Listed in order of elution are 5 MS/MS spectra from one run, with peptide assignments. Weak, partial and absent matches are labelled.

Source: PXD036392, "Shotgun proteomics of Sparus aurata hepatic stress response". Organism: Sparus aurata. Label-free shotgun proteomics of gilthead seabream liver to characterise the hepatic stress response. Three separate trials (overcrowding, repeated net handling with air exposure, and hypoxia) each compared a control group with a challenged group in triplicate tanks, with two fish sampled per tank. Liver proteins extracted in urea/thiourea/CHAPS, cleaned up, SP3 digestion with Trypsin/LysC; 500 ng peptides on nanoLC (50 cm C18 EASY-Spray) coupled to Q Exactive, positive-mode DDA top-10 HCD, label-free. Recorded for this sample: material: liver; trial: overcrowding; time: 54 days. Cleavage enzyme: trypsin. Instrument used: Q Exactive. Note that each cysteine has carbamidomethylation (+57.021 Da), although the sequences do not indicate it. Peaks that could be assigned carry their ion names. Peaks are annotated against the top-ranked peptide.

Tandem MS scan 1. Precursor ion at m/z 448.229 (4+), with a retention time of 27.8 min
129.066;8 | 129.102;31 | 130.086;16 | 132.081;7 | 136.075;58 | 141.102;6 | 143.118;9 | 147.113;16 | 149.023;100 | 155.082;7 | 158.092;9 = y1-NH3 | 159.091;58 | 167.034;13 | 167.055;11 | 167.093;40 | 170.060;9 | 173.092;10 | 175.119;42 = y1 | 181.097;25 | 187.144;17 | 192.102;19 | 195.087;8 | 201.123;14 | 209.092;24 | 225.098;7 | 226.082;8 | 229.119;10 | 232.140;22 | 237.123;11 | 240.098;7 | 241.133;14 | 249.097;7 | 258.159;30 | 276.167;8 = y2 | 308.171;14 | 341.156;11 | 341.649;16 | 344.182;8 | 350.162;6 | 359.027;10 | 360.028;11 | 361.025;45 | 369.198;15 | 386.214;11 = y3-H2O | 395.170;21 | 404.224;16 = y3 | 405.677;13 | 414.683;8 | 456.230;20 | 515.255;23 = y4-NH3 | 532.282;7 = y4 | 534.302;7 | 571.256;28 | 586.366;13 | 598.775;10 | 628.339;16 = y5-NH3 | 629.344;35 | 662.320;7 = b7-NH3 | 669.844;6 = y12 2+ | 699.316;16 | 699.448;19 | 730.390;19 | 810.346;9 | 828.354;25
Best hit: NSHLVGAAHEELQQTR, probability 90%
Chemical formula: C74H120N26O26
Calculated mass: 1788.8867 Da
Cleavages seen: 5 of 15
Precursor neutral mass: 1788.887 Da
Order not fixed by the main ion series: N1-L4, V5-L12
Another precursor seems to contribute: EPWVEQDSHGR (3+, m/z 447.21): y2 232.140, y3 369.198, y4 456.230, y5 571.256, y6 699.316, y7 828.354

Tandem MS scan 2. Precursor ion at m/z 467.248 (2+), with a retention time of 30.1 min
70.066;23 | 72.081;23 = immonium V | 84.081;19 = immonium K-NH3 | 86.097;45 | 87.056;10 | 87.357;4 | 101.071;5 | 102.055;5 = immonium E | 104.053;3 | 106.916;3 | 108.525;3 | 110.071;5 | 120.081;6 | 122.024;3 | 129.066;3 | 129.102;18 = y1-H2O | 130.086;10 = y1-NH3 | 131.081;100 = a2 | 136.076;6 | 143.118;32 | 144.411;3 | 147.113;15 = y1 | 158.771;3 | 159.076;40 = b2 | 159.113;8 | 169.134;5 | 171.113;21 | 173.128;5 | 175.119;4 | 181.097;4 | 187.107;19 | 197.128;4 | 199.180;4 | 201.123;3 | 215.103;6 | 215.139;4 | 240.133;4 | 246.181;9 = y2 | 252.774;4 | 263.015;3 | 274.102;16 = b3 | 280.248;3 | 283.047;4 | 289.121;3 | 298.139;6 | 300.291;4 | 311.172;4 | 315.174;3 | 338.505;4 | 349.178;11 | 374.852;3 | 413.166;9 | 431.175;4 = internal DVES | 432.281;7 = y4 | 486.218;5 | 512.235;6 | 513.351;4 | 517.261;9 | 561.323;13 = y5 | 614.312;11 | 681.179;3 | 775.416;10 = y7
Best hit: SADVESVVK, probability 99%
Chemical formula: C39H68N10O16
Calculated mass: 932.4815 Da
Cleavages seen: 6 of 8
Precursor neutral mass: 932.481 Da
Order not fixed by the main ion series: S1-A2, S6-V7

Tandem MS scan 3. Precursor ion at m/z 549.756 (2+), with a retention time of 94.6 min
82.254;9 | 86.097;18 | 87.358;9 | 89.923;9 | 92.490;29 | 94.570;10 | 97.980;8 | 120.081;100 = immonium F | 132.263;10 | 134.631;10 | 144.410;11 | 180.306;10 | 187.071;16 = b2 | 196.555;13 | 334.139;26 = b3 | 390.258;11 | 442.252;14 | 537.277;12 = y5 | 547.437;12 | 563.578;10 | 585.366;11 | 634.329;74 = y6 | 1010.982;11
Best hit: DAFMPFSAGR, probability 90%
Chemical formula: C49H71N13O14S
Calculated mass: 1097.4964 Da
Cleavages seen: 4 of 9
Precursor neutral mass: 1097.497 Da
Order not fixed by the main ion series: D1-A2, F6-R10

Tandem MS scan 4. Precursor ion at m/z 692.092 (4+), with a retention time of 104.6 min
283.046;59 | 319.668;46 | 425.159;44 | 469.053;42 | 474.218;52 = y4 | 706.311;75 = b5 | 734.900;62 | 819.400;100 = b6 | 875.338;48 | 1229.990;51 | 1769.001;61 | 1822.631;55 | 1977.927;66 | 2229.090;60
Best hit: QREEYLPATQGLGMFVEVKDPDDK, probability 60%
Precursor neutral mass: 2764.339 Da

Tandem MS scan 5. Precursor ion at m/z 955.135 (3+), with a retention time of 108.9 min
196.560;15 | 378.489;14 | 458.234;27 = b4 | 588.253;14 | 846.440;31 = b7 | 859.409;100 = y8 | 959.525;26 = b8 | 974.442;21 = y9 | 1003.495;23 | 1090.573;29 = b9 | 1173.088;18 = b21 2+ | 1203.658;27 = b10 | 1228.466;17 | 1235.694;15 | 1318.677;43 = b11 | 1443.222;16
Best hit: SRVDFLQLMIDSQNNKDPSGVEQDK, probability 90%
Chemical formula: C120H195N35O44S
Calculated mass: 2862.3818 Da
Cleavages seen: 9 of 24
Precursor neutral mass: 2862.383 Da
Order not fixed by the main ion series: S1-D4, F5-Q7, S12-K16, P18-V21, E22-K25